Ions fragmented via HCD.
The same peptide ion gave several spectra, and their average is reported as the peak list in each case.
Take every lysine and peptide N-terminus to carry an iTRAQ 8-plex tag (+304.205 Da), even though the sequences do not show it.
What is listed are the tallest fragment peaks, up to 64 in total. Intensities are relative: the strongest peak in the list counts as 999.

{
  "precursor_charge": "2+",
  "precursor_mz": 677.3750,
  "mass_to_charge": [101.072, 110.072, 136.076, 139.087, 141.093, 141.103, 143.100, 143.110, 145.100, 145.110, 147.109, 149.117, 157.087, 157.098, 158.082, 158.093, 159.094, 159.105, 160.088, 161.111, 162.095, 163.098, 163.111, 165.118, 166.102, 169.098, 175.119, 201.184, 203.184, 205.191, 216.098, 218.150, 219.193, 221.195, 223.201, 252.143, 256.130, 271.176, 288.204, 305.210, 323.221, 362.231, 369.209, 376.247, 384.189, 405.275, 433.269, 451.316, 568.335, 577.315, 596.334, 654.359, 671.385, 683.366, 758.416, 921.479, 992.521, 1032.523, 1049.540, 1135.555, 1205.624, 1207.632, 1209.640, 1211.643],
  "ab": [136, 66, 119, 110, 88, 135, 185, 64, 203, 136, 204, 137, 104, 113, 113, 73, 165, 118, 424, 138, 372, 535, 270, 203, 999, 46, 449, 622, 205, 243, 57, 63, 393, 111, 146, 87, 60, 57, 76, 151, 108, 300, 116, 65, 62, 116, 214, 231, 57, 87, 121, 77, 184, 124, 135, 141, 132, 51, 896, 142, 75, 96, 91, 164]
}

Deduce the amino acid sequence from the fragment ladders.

The 2+ precursor at m/z 677.3750 corresponds to a neutral mass of 1352.735 Da.

y ladder from the C-terminus, baseline water + proton = 19.018:
y1 175.119: +156.101 = R
y2 288.204: +113.085 = L/I
y? 671.385: +383.181 = a gap, not read here
y? 758.416: +87.031 = S
y? 921.479: +163.063 = Y
y? 992.521: +71.042 = A
The last y ion falls 361.22 short of MH+, which corresponds to G with the terminal +304.21

b series, reading in from the N-terminus, initial value a proton (1.007):
b1 362.231: +361.224 = G with the terminal +304.21
b2 433.269: +71.038 = A
b3 596.334: +163.065 = Y
b4 683.366: +87.032 = S

That gives GAYS[383.181 Da]LR; these steps do not settle the rest. L is written for L/I.

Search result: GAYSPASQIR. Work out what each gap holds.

383.181 = PASQ (calculated 383.180)
Peptide mass: 1352.736 Da (calculated).

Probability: 99%
Annotation: 101.072 [immonium Q] | 136.076 [immonium Y] | 158.093 [y1-NH3] | 175.119 [y1] | 256.130 [internal-SPA] | 271.176 [y2-NH3] | 288.204 [y2] | 305.210 [intact tag] | 362.231 [b1] | 384.189 [internal-PASQ] | 405.275 [a2] | 433.269 [b2] | 568.335 [a3] | 596.334 [b3] | 654.359 [y6-NH3] | 671.385 [y6] | 683.366 [b4] | 758.416 [y7] | 921.479 [y8] | 992.521 [y9]